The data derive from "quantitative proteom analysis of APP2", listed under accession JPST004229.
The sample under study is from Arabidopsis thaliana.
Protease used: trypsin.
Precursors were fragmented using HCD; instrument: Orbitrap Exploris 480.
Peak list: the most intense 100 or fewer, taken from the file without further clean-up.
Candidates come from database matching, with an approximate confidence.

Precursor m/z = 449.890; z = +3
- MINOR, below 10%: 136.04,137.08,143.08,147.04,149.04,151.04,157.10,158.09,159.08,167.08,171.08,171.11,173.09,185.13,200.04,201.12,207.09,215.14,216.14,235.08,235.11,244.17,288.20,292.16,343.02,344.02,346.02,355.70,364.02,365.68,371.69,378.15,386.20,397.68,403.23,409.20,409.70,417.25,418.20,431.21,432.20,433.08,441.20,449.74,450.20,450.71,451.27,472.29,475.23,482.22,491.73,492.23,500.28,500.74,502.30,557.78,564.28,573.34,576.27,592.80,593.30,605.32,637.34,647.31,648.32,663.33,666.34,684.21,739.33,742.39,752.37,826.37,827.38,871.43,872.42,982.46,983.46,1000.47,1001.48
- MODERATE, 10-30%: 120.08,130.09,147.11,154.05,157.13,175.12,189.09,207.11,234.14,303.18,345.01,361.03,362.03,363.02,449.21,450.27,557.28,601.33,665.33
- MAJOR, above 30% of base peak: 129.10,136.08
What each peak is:
| m/z | ion |
|---|---|
| 147.11 | y1 +K |
| 234.14 | y2 +S |
| 605.32 | y5 +NKE |
| 742.39 | y6 +H |
| 371.69 | y6²⁺ |
| 871.43 | y7 +E |
| 1000.47 | y8 +E |
| 500.74 | y8²⁺ |
| 557.28 | y9²⁺ +I |
| 592.80 | y10²⁺ +A |
| 235.11 | b2 +YA |
| 129.10 | y1-H2O |
| 130.09 | y1-NH3 |
| 216.14 | y2-H2O |
| 173.09 | y3-H2O²⁺ |
| 982.46 | y8-H2O |
| 983.46 | y8-NH3 |
| 491.73 | y8-H2O²⁺ |
| 492.23 | y8-NH3²⁺ |
| 207.11 | a2 |
| 136.08 | imm Y |
| 137.08 | imm Y iso1 |
| 557.78 | y9²⁺ iso1 |
| 593.30 | y10²⁺ iso1 |
| 1001.48 | y8 iso1 |
Top candidate: YAIEEHNKESK [confident]
Mods: none | Share of listed intensity explained: 36% | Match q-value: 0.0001 | Observed mass: 1346.648 Da | Order not fixed by the main ion series: N7-E9